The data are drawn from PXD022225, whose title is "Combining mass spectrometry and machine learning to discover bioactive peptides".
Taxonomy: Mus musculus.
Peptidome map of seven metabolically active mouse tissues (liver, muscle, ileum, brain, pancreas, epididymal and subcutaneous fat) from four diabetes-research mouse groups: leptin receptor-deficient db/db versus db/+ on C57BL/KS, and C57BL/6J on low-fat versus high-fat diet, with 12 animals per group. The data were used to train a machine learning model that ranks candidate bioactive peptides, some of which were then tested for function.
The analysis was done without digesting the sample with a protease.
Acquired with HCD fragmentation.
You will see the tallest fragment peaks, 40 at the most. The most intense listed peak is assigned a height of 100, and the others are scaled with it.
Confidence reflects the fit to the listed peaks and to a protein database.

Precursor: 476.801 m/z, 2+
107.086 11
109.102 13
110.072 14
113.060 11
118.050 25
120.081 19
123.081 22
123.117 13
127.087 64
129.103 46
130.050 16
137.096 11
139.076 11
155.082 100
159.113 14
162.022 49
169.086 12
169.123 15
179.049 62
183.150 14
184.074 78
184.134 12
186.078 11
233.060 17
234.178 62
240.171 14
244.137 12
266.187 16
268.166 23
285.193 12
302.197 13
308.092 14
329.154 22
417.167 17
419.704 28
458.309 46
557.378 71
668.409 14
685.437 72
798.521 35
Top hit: GPLQVARVL
Match confidence: very high, 99%
Modifications: none | Elemental formula: C43H77N13O11 | Share of listed intensity explained: 39% | Bond coverage: 4 of 8 | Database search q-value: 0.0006 | Residues whose order the peaks leave open: G1-P2, A6-L9
Matched peaks:
127.087,a2
155.082,b2
240.171,a3
268.166,b3
458.309,y4
557.378,y5
668.409,y6-17
685.437,y6
798.521,y7